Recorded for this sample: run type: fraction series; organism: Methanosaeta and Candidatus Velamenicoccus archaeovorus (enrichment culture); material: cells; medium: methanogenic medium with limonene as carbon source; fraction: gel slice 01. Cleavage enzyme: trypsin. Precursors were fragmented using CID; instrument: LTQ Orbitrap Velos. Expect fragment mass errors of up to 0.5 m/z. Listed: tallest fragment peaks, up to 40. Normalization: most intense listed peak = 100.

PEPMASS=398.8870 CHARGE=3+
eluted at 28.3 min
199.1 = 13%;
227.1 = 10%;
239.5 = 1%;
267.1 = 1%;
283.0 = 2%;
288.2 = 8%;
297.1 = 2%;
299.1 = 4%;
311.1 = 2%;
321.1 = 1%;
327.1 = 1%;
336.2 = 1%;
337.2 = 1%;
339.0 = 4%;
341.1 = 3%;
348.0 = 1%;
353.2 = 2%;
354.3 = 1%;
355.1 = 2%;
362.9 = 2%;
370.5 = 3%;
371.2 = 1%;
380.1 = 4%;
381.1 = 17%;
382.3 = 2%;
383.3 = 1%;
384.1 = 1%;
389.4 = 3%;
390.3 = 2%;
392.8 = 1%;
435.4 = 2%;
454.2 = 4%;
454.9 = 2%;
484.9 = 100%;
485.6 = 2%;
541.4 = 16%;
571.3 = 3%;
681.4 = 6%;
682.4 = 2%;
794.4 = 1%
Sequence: IIVEHAEDIR, firm, 99%
Theoretical neutral mass: 1193.6404 Da; Error: -1.1 ppm; Explained intensity: 65%; Bond coverage: 4 of 9; Neutral mass: 1193.639 Da; Order not fixed by the main ion series: E4-D8, I9-R10
Interpreted peaks:
a2	199.1
b2	227.1
y2	288.2
y7++	435.4
b8++	454.2
y8++	484.9
y9++	541.4